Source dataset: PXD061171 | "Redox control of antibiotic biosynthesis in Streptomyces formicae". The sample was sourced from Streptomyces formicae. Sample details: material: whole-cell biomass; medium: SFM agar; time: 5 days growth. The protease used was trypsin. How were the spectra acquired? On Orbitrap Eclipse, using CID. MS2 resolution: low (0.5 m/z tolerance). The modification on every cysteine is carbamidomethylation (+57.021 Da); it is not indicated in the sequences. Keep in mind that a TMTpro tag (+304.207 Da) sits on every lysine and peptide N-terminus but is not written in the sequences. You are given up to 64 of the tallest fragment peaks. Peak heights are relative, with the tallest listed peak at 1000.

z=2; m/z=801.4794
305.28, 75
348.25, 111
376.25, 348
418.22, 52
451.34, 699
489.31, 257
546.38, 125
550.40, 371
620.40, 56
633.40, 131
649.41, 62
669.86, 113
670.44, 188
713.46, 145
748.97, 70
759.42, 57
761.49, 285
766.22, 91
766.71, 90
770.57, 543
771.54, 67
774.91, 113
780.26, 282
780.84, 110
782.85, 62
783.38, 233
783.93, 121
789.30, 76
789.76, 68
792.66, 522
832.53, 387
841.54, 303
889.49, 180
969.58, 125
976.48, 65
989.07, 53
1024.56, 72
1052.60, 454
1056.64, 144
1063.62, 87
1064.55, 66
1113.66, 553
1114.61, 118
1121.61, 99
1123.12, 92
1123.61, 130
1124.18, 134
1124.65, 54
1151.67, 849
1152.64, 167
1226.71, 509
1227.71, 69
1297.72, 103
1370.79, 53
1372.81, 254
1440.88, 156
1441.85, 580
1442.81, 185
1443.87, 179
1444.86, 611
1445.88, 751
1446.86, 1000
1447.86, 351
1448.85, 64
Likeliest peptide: ALGSQAGYVK [99%]
Mods: only the fixed ones | Precursor mass error: +0.5 ppm | Protein match: Myo-inositol 2-dehydrogenase (KY5_3005, A0A291Q973) | Order not shown by the fragments: none
Ions assigned: 451.34 is y1 | 550.40 is y2 | 713.46 is y3 | 770.57 is y4 | 841.54 is y5 | 969.58 is y6 | 1056.64 is y7 | 1113.66 is y8 | 1226.71 is y9 | 376.25 is b1 | 489.31 is b2 | 546.38 is b3 | 633.40 is b4 | 761.49 is b5 | 832.53 is b6 | 889.49 is b7 | 1052.60 is b8 | 1151.67 is b9 | 348.25 is a1 | 1024.56 is a8 | 792.66 is parent-H2O^2 | 771.54 is y4 iso1 | 1114.61 is y8 iso1 | 1152.64 is b9 iso1 | 1227.71 is y9 iso1